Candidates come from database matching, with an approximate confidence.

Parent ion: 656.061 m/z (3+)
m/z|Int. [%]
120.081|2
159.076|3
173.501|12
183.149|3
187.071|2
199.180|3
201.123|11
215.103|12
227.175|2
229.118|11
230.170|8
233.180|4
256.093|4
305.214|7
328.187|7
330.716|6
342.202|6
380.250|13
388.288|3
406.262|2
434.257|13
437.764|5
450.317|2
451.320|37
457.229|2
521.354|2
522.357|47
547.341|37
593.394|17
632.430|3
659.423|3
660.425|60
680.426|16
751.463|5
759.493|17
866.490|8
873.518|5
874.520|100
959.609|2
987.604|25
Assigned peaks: y1 +K(+304.21) 451.320, y2 +A 522.357, y3 +A 593.394, y4 +S 680.426, y5 +A 751.463, y6 +D 866.490, b1 +(+304.21)-E 434.257, b2 +L 547.341, b3 +L 660.425, b4 +V 759.493, b5 +D 874.520, b6 +L 987.604, a1 406.262, a3 632.430, a6 959.609, internal AS 159.076, internal DA 187.071, internal LL-CO 199.180, internal DL-CO 201.123, internal VD 215.103, internal LL 227.175, internal DL 229.118, internal LVD 328.187, internal DLI 342.202, internal DLID 457.229, whole tag 305.214
Shortlist: {"(+304.21)-ELLVDLIDASAAK(+304.21)": "high"}
Modified residues: a TMTpro tag on the N-terminus and a TMTpro tag on K13; Chemical formula: C76[13C]14H154N16[15N]4O27; Calculated mass: 1965.1643 Da; Bonds covered: 12 of 12; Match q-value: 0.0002; Precursor neutral mass: 1965.161 Da; Residues the ladder does not order: none

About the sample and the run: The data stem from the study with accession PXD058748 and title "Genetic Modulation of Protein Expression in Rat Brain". This sample is of Rattus norvegicus origin. Sample details: material: whole brain. The proteins underwent trypsin digestion. MS/MS on Orbitrap Fusion, fragmentation by HCD.